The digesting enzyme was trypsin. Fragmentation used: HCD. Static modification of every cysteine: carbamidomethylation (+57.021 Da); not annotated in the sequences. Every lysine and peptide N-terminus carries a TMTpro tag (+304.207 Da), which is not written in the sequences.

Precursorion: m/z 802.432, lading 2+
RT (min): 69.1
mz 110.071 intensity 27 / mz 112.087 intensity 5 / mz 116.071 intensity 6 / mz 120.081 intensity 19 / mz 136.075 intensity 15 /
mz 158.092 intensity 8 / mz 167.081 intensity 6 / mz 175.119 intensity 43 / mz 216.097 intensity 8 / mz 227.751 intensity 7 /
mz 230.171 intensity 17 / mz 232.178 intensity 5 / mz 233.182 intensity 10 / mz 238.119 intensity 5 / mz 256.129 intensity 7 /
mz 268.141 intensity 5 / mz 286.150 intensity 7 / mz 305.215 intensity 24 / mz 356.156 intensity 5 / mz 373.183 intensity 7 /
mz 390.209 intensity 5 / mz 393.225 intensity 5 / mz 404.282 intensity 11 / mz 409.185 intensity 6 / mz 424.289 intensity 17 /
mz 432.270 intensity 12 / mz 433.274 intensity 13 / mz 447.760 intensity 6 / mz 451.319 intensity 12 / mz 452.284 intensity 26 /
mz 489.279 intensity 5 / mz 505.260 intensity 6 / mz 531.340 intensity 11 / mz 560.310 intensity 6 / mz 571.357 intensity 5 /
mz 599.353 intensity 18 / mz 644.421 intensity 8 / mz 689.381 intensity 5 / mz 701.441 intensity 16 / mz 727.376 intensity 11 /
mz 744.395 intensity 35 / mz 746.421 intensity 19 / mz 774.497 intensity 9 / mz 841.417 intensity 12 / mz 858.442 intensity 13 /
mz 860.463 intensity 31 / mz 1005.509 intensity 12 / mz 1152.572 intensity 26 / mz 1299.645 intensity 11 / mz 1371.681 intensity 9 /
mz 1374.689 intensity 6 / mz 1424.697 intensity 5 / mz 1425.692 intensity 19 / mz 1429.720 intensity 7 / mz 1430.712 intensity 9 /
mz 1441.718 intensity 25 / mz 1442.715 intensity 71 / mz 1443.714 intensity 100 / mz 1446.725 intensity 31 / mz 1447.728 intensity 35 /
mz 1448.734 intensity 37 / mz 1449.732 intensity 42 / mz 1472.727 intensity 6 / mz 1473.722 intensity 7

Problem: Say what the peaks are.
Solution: 112.087: Imm-R-NH3 | 120.081: Imm-F | 158.092: y1-NH3 | 175.119: y1 | 238.119: internal-PSA-H2O | 256.129: internal-PSA | 286.150: y2-NH3 | 305.215: whole tag | 373.183: y3-NH3 | 390.209: y3 | 409.185: internal-FFN | 424.289: a1 | 452.284: b1 | 489.279: y4 | 560.310: y5 | 571.357: a2 | 599.353: b2 | 727.376: y7-NH3 | 744.395: y7 | 746.421: b3 | 841.417: y8-NH3 | 858.442: y8 | 860.463: b4 | 1005.509: y9 | 1152.572: y10 | 1429.720: b10 | 1430.712: b10 M+1

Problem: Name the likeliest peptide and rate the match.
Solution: FFFNPSAVSQR (0.99)

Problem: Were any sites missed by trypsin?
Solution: The peptide contains none.

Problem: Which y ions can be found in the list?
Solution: y1, y3, y4, y5, y7, y8, y9 and y10.

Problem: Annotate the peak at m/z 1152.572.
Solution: m/z 1152.572: y10, the last 10 residues (FFNPSAVSQR), charge 1+.

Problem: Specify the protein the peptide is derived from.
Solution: Pleckstrin homology domain-containing family G member 3 (PLEKHG3, A1L390), residues 1015 to 1025.